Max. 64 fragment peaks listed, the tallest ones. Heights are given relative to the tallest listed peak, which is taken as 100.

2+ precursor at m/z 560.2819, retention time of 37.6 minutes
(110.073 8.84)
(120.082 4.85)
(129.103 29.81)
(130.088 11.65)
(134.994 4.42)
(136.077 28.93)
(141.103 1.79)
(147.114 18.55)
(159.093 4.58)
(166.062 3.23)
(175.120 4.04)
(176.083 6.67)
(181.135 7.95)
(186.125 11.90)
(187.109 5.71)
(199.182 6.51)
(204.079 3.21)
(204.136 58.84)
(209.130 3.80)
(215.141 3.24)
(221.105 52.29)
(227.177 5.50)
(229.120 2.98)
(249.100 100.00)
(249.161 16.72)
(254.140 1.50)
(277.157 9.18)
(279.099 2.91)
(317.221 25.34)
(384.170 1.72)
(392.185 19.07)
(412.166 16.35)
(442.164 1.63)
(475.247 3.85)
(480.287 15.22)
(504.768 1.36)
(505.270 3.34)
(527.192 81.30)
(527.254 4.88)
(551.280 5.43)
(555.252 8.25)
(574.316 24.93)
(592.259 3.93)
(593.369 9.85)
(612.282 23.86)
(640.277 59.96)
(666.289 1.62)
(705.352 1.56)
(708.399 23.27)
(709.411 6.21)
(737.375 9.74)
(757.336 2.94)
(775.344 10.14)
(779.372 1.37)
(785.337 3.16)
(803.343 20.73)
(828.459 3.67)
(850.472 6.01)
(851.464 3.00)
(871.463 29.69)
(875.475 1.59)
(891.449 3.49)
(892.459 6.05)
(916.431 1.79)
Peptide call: [Gln->pyro-Glu]-QHYDLYIGK
Match probability: 99%
Molecular formula: C53H74N12O15
Precursor mass error: +8.6 ppm
Matched intensity: 83%
Protein's organism: Homo sapiens
Measured neutral mass: 1118.549 Da
Fragment matches: b2 = 249.100, b4 = 527.192, b5 = 640.277, y2 = 204.136, a2 = 221.105, y1-H2O = 129.103, y7 = 871.463, Y immonium = 136.077, y3 = 317.221, a5 = 612.282, y6 = 708.399, b6 = 803.343, internal-YDL = 392.185, y1 = 147.114, internal-LY-CO = 249.161, b3 = 412.166, y4 = 480.287, y2-H2O = 186.125, y1-NH3 = 130.088, a6 = 775.344, y5 = 593.369, internal-LY = 277.157, H immonium = 110.073, internal-YDLY = 555.252, y2-NH3 = 187.109, p-H2O 2+ = 551.280, internal-DLYI = 505.270, b6-H2O = 785.337, internal-DL = 229.120, internal-YD = 279.099, b7 = 916.431, a3 = 384.170, y8 2+ = 504.768

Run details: The sample material stems from Homo sapiens. Fragmentation = HCD.